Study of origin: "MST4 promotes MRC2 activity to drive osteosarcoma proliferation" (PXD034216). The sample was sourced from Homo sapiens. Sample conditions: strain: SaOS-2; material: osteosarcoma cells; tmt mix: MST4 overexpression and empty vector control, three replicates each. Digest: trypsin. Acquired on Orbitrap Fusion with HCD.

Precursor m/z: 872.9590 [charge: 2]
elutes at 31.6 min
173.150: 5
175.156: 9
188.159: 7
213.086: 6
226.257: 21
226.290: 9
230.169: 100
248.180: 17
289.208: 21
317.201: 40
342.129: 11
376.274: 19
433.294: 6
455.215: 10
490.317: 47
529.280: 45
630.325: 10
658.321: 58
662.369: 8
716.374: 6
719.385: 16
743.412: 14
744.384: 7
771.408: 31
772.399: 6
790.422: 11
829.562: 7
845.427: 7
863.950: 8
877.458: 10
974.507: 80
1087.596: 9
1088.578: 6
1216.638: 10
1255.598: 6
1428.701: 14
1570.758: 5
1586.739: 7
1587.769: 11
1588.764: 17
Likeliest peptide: [+229.1629]-SPDELPSAGGDGGK[+229.1629]
Posterior probability: 0.99
Modified residues: a TMT 6/10/11-plex tag on the N-terminus and a TMT 6/10/11-plex tag on K14
Monoisotopic mass: 1743.9045 Da
Precursor mass error: -0.6 ppm
Cleavages seen: 11 of 13
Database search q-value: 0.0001
Source protein: Protein diaphanous homolog 1 (DIAPH1, O60610)
Location: 22-35
Assignments: 213.086 internal PD, 230.169 intact tag, 289.208 a1+, 317.201 b1+, 342.129 internal PDE, 376.274 y1+, 433.294 y2+, 455.215 internal PDEL, 490.317 y3+, 529.280 b3+, 630.325 a4+, 658.321 b4+, 662.369 y5+, 719.385 y6+, 743.412 a5+, 771.408 b5+, 790.422 y7+, 863.950 prec-H2O++, 877.458 y8+, 974.507 y9+, 1087.596 y10+, 1216.638 y11+, 1255.598 b11+, 1428.701 y13+